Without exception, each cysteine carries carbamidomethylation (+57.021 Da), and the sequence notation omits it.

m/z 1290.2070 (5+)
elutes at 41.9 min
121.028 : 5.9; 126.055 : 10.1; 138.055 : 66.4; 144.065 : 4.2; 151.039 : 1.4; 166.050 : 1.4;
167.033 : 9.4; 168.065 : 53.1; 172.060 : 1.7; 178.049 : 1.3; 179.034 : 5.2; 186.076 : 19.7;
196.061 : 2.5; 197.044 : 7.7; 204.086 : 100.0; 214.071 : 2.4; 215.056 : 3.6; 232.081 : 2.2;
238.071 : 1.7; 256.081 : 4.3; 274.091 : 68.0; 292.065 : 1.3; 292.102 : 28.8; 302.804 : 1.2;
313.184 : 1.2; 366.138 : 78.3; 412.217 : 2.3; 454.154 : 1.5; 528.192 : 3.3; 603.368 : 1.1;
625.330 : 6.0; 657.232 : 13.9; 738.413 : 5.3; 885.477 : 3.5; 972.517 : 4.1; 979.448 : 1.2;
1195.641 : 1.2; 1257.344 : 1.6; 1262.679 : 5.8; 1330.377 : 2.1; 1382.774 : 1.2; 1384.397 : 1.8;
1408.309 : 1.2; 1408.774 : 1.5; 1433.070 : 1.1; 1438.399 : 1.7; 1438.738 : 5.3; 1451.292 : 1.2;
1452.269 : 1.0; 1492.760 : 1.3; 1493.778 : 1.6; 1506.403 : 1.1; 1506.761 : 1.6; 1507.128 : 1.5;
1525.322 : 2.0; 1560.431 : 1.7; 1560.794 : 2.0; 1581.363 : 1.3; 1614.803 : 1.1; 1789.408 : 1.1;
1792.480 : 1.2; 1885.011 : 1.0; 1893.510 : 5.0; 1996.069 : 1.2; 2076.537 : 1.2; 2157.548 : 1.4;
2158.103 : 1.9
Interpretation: APDKNVIFSPLSISTALAFLSLGAHNTTLTEILK carrying about 2864 Da of N-glycan of unsettled composition (very likely)
Precursor neutral mass: 6445.999 Da
Annotated peaks:
- HexNAc fragment, 138.06
- HexNAc fragment, 144.07
- HexNAc-2H2O, 168.07
- HexNAc-H2O, 186.08
- HexNAc, 204.09
- HexHexNAc, 366.14
- b4, 412.22
- Hex2HexNAc, 528.19
- y5, 603.37
- b6, 625.33
- b7, 738.41
- b8, 885.48
- b9, 972.52
- Y1(3+), 1262.68
- Y2(3+), 1330.38
- b13, 1382.77
- Y3(3+), 1384.40
- Y4(3+), 1438.40
- Y4(3+) M+1, 1438.74
- Y1(2+), 1893.51

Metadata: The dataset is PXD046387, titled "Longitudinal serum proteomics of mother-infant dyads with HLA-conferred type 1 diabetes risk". The sample comes from Homo sapiens. The sample: material: serum; clinical group: HLA-conferred type 1 diabetes risk; time: time of delivery. For digestion, trypsin was used. Acquisition: HCD on Q Exactive HF.